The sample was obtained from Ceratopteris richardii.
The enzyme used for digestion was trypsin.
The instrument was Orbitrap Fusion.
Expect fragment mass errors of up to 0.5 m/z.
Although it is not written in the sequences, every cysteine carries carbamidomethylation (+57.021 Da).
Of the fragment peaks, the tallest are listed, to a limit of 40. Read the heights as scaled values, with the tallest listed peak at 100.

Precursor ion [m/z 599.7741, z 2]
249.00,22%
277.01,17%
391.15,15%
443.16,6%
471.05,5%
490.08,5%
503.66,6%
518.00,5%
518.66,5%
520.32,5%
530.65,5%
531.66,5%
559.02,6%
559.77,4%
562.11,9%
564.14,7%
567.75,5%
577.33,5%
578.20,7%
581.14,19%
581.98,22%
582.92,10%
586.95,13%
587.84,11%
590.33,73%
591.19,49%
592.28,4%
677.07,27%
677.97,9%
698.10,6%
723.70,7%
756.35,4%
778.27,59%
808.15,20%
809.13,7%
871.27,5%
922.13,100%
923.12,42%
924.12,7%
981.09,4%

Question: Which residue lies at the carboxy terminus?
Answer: That is lysine (K).

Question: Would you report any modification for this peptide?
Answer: Negative.

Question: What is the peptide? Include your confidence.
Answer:
  YLNMDSQEAK: secure

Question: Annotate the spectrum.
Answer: {"a2": 249.00, "b2": 277.01, "b3": 391.15, "y5": 562.11, "p-H2O^2+": 590.33, "y6": 677.07, "y6 isotope": 677.97, "y7": 808.15, "y7 isotope": 809.13, "y8": 922.13, "y8 isotope": 923.12, "b8": 981.09}

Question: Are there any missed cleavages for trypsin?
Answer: Zero missed sites.

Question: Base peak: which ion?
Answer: m/z 922.13 is due to y8, that is, the last 8 residues (NMDSQEAK), charge 1+.

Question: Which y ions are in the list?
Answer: y5, y6, y7 and y8.